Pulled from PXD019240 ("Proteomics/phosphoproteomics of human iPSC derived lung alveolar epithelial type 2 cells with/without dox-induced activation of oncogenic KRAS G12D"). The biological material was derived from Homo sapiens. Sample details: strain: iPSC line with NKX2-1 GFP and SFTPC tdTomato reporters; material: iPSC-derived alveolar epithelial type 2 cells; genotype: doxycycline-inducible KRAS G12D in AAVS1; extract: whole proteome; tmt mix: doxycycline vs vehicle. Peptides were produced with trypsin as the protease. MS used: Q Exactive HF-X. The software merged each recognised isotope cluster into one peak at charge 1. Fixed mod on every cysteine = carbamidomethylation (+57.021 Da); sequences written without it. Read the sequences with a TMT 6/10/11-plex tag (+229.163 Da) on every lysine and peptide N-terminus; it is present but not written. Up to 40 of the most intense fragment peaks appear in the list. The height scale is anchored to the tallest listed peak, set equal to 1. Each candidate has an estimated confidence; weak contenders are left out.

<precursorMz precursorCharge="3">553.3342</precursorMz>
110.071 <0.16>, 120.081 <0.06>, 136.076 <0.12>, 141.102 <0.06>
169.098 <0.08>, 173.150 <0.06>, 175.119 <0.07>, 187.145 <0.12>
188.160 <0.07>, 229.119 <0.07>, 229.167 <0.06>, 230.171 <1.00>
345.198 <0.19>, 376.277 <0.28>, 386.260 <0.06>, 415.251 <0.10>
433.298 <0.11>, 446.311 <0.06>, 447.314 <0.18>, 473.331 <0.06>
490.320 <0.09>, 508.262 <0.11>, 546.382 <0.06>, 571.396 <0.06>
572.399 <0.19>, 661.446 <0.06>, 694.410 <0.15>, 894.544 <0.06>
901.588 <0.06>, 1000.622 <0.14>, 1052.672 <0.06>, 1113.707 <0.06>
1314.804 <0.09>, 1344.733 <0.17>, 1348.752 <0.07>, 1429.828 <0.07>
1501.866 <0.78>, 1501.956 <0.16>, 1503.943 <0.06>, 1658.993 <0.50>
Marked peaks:
imm(F)	120.081
imm(Y)	136.076
whole tag	230.171
b1	345.198
y1	376.277
y2	433.298
y3	490.320
b2	508.262
y5	694.410
Putative peptide: DYVKGFGGK
Confidence in the match: 99%
Chemical formula: C69[13C]12H127N14[15N]3O19 | Error: -0.0 ppm | Intensity explained: 35% | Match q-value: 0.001 | From protein: Src substrate cortactin (CTTN, Q14247) | Precursor neutral mass: 1656.981 Da | Order not fixed by the main ion series: V3-K4, G5-F6